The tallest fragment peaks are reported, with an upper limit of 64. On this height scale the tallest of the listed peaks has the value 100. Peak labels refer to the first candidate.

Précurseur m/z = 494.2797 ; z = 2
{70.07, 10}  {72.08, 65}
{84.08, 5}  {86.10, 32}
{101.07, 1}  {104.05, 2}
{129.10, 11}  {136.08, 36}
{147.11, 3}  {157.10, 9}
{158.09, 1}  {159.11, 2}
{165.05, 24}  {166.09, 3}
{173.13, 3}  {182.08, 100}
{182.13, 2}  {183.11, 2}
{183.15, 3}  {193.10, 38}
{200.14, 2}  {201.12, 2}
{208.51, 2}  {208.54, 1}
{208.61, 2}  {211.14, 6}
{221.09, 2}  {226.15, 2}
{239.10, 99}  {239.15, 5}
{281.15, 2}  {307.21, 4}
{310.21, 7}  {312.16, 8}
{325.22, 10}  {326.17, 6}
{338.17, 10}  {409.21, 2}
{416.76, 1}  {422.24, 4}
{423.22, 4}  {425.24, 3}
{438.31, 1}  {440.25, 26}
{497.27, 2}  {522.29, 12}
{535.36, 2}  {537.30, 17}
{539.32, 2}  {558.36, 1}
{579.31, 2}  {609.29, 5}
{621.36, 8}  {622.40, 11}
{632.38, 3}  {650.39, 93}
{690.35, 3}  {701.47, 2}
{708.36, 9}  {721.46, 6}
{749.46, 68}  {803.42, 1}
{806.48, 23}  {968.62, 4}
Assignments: 182.08 is y1+ +Y, 239.10 is y2+ +G, 338.17 is y3+ +V, 226.15 is b2+ +KP, 325.22 is b3+ +V, 440.25 is b4+ +D, 537.30 is b5+ +P, 650.39 is b6+ +I, 749.46 is b7+ +V, 806.48 is b8+ +G, 221.09 is y2-H2O+, 307.21 is b3-H2O+, 422.24 is b4-H2O+, 423.22 is b4-NH3+, 632.38 is b6-H2O+, 622.40 is a6+, 721.46 is a7+, 129.10 is internal-VG-CO, 157.10 is internal-VG, 183.15 is internal-PI-CO, 211.14 is internal-PI, 310.21 is internal-PIV, 312.16 is internal-PVD, 326.17 is internal-DPI, 409.21 is internal-PVDP, 425.24 is internal-VDPI, 522.29 is internal-PVDPI, 621.36 is internal-PVDPIV, 70.07 is immonium P, 72.08 is immonium V, 84.08 is immonium K-NH3, 86.10 is immonium L/I, 136.08 is immonium Y
Likeliest peptide: KPVDPIVGY - confident, 99%
Calculated monoisotopic mass: 986.5437 Da | Precursor mass error: +1.2 ppm | Cleavages seen: 7 of 8

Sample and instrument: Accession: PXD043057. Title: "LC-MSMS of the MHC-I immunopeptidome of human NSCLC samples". Species sampled: Homo sapiens. Digestion: none; peptides measured without protease treatment. Instrument used: orbitrap.